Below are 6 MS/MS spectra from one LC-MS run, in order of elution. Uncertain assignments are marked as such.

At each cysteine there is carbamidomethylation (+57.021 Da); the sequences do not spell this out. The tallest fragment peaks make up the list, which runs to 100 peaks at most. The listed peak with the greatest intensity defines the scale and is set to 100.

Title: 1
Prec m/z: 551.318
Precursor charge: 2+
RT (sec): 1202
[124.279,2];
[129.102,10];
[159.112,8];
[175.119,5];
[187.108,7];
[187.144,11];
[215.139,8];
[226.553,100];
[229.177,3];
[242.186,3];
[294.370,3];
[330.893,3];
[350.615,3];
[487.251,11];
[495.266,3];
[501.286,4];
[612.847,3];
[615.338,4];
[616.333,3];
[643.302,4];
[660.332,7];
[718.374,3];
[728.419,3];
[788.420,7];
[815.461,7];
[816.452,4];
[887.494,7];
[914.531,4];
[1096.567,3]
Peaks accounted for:
y1-H2O	129.10
a2	159.11
b2	187.11
y4	487.25
y9^2+	501.29
y5	615.34
y7	815.46
y8	914.53
Likeliest peptide: VSVSIKPNEK picked at isotope +1 (confidence 90%); TLVKGEAIDR (confidence 5%)
PTMs: none | Precursor neutral mass: 1100.621 Da (M+1 peak)

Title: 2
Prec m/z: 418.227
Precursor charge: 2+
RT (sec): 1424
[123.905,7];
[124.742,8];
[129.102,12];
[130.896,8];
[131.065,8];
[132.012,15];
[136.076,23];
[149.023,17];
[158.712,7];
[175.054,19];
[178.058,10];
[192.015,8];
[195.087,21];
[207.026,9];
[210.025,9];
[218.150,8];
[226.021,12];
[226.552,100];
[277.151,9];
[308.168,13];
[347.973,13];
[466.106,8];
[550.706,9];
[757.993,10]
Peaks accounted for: none
Likeliest peptide: no reliable match
Precursor neutral mass: 834.439 Da

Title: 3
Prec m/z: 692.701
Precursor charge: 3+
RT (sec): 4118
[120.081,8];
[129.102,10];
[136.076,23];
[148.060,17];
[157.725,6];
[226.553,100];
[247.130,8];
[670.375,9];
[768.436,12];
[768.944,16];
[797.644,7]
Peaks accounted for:
Y immonium	136.08
y1	148.06
y2	247.13
b12^2+	670.38
b14^2+	768.44
b14^2+ isotope	768.94
Likeliest peptide: KGM(ox)QQAKPVLLEPVMYVE (confidence 55%)
Precursor neutral mass: 2075.081 Da

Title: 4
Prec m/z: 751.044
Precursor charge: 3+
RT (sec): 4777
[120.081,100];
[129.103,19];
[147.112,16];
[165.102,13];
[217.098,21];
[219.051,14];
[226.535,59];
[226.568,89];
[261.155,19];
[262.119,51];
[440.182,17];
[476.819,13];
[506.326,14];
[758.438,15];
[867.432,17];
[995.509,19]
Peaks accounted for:
F immonium	120.08
y1-H2O	129.10
y1	147.11
y2	261.16
b2	262.12
y7	758.44
y18^2+	995.51
Likeliest peptide: FNASVLGNHEFNYGLDVLNK (confidence 35%)
Precursor neutral mass: 2250.110 Da

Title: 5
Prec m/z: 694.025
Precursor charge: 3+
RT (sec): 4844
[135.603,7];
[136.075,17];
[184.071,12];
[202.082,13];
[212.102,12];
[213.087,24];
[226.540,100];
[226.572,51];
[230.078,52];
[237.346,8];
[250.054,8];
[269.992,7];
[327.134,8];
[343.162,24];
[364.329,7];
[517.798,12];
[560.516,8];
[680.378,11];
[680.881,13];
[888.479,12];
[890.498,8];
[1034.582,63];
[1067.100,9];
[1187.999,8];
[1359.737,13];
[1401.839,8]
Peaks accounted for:
Y immonium	136.08
a2	202.08
b2	230.08
b3	343.16
y9^2+	517.80
y12^2+	680.38
y12^2+ isotope	680.88
y9	1034.58
y12	1359.74
Likeliest peptide: NDIYTNPDIPSSFKDILK (confidence 60%)
Precursor neutral mass: 2079.053 Da

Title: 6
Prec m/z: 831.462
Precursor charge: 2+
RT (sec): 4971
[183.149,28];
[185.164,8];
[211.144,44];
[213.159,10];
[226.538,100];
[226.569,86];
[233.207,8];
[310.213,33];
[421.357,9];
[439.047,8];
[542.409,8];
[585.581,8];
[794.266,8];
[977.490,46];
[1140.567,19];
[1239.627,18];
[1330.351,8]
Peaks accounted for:
a2	185.16
b2	213.16
b3	310.21
y9	977.49
y10	1140.57
y11	1239.63
Likeliest peptide: IVPIVYPIGQ(deam)EASFK (confidence 80%)
Precursor neutral mass: 1660.909 Da

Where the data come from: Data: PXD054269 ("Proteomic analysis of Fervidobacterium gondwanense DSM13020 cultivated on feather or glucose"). Material from Fervidobacterium gondwanense DSM 13020 was analysed. Experimental condition: strain: DSM 13020; genome: CP126501. Protein cleavage by trypsin. Note that the instrument was Orbitrap Exploris 480.